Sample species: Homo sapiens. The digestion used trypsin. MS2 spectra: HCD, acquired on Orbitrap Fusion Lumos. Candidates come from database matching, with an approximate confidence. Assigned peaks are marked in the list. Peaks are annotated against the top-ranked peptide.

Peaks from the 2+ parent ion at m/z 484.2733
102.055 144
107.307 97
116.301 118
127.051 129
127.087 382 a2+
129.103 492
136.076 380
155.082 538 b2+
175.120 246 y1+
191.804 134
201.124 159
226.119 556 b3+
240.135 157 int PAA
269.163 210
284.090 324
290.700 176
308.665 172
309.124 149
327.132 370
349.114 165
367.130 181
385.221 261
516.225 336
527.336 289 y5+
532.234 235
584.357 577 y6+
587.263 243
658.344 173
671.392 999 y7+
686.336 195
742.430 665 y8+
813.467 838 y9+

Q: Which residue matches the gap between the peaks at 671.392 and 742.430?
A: That is a gap of 71.038, so it matches alanine (A) (residue mass 71.037).

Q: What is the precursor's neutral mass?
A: Subtract 1.00728 from the m/z and multiply the result by 2: 966.532 Da.

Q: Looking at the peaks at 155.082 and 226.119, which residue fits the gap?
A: Observed difference: 71.037. Matching residue: alanine (A). Residue mass: 71.037.

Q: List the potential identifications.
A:
1. GPAASGPAAIR [confident, 99%]

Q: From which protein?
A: Spermidine synthase (SRM, P19623), residues 7 to 17.

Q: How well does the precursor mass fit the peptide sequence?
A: The error is +7.6 ppm, given a calculated m/z of 484.2696.